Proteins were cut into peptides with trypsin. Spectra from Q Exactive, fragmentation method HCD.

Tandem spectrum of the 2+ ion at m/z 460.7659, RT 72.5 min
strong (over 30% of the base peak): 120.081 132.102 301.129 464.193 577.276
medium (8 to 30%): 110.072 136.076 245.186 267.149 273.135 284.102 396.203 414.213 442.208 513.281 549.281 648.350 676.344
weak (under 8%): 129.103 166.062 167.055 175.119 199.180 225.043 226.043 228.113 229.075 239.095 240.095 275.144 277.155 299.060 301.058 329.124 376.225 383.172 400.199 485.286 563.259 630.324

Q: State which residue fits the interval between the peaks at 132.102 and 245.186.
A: For a gap of 113.084, the match is leucine or isoleucine (L/I), with residue mass 113.084.

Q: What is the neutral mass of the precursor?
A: The expression (m/z − 1.00728) × 2 evaluates to 919.517 Da.

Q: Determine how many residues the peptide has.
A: Residues: 7.

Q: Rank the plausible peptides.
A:
* YHYLVLL, probability 95%

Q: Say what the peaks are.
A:
110.072	imm(H)
132.102	y1
136.076	imm(Y)
245.186	y2
273.135	a2
277.155	int YL
301.129	b2
376.225	int YLV
414.213	int HYL
464.193	b3
513.281	int HYLV
549.281	a4
577.276	b4
648.350	a5
676.344	b5

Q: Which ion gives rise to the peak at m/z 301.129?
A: Assignment for m/z 301.129: b2, i.e. the first 2 residues (YH), charge 1+.

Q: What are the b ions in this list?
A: b2, b3, b4 and b5.

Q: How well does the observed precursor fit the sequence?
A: The calculated value is m/z 460.7656, and the resulting error is +0.6 ppm.

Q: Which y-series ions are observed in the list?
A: y1 and y2.